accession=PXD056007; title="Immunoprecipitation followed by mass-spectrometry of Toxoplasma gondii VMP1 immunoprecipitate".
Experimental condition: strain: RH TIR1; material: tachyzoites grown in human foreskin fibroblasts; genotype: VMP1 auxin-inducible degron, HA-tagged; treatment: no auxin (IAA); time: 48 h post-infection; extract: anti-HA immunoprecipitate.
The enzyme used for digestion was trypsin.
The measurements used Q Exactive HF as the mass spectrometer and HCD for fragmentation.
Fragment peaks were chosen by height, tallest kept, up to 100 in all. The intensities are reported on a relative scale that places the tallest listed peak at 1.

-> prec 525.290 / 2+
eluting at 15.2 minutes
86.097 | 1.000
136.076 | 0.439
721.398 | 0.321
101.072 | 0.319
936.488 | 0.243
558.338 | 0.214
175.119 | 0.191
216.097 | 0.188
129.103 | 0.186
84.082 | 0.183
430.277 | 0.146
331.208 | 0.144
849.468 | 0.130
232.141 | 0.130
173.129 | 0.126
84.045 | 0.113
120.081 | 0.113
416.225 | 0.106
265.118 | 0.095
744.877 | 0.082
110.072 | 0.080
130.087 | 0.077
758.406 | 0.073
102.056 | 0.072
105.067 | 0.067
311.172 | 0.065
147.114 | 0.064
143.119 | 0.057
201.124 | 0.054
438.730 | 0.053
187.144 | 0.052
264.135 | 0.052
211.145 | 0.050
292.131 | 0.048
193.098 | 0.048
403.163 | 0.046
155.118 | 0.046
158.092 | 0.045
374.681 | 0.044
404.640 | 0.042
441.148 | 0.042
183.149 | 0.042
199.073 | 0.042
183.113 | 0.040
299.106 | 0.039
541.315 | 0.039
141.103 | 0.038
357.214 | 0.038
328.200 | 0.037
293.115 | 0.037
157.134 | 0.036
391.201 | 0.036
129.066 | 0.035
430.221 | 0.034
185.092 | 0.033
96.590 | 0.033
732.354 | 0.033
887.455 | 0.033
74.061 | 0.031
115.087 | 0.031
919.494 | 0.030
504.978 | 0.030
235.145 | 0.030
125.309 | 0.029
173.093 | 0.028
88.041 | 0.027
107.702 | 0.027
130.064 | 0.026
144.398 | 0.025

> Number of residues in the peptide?
It has 9 residues.

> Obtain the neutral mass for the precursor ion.
Using (m/z − 1.00728) × 2, the mass is 1048.565 Da.

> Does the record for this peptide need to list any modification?
None to report.

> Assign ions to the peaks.
86.097 imm L/I
136.076 imm Y
721.398 y6
101.072 imm Q
936.488 y8
558.338 y5
175.119 y1
216.097 SQ internal
430.277 y4
331.208 y3
849.468 y7
232.141 y2
173.129 a2
84.045 imm Q-NH3
311.172 b3-H2O
201.124 b2
264.135 QY-CO internal
292.131 QY internal
158.092 y1-NH3
183.113 b2-H2O
541.315 y5-NH3
391.201 YQV internal

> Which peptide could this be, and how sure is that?
ISQYQVVGR (99%)

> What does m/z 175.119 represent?
Identity of m/z 175.119: y1 - the last residue (R), charge 1+.